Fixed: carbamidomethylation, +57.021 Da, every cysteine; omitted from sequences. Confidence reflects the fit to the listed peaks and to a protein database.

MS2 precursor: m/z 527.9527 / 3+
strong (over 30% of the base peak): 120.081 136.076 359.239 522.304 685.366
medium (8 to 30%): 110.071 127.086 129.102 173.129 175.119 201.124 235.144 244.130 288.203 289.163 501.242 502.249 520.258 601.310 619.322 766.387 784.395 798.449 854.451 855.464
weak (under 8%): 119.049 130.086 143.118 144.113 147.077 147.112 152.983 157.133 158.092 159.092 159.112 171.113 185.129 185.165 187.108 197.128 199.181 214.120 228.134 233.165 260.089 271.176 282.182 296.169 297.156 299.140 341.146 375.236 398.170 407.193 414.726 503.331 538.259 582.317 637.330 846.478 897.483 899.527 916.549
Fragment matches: y1 at 175.119, y2 at 288.203, y3 at 359.239, y4 at 522.304, y5 at 685.366, y6 at 798.449, b5 at 538.259, b6 at 637.330, b7 at 784.395, b8 at 897.483, y1-NH3 at 158.092, y2-NH3 at 271.176, b6-H2O at 619.322, b7-H2O at 766.387, internal AI-CO at 157.133, internal SV-CO at 159.112, internal AI at 185.129, internal SV at 187.108, internal YYA at 398.170, Imm-H at 110.071, Imm-F at 120.081, Imm-Y at 136.076
Best hit: EAIHSVFLYYAIR
Chance of being right: 99%
Next best: none
Modified residues: none
Monoisotopic mass: 1580.8351 Da
Mass error: +0.7 ppm
Share of listed intensity explained: 64%
Cleavages seen: 8 of 12
Protein: Methionine synthase (metH, Q9I2Q2)
Neutral mass: 1580.836 Da
Order not fixed by the main ion series: E1-S5

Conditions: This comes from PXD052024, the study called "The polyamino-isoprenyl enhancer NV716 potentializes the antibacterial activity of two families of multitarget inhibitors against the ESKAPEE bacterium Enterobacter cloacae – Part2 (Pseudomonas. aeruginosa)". The analysed material came from Pseudomonas aeruginosa BWHPSA046. Conditions of this sample: strain: PAO1; material: total cell lysate; extract: streptavidin enrichment of desthiobiotin-clicked proteins. Proteins were digested with trypsin. What were the spectra measured on? Q Exactive Plus. Fragment peaks have been charge-reduced to 1+ wherever their charge could be determined.